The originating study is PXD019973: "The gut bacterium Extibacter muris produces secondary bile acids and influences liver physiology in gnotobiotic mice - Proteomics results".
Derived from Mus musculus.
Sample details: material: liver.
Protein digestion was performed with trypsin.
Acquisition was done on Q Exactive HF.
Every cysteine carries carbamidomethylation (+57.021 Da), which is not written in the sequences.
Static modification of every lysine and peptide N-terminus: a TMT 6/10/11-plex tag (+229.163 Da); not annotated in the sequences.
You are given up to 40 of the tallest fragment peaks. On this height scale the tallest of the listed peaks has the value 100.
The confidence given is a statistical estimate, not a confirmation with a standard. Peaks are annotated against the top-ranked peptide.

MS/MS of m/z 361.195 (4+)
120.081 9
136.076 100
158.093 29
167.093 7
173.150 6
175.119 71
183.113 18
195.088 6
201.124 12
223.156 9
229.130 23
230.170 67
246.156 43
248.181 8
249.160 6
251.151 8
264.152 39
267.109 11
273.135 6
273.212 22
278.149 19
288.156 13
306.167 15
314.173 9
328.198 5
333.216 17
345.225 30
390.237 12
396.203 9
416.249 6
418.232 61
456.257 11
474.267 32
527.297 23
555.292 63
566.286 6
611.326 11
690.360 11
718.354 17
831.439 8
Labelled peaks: y1 at 175.119; y2 at 246.156; y3 at 345.225; y4 at 474.267; y5 at 611.326; y5^2 at 306.167; b2 at 418.232; b3 at 555.292; b3^2 at 278.149; b4 at 718.354; b5 at 831.439; y1-NH3 at 158.093; y2-NH3 at 229.130; y3-NH3 at 328.198; y4-H2O at 456.257; a1 at 333.216; a2 at 390.237; a3 at 527.297; a4 at 690.360; int. GH-CO at 167.093; int. GH at 195.088; int. LH-CO at 223.156; int. LH at 251.151; int. HE at 267.109; imm Y at 136.076; tag ion at 230.170
Plausible peptides: {"MGHYLHEVAR": "99%"}
Formula: C61[13C]4H101N18[15N]O16S | Share of listed intensity explained: 81% | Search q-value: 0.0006 | Observed mass: 1440.751 Da | Order not fixed by the main ion series: M1-G2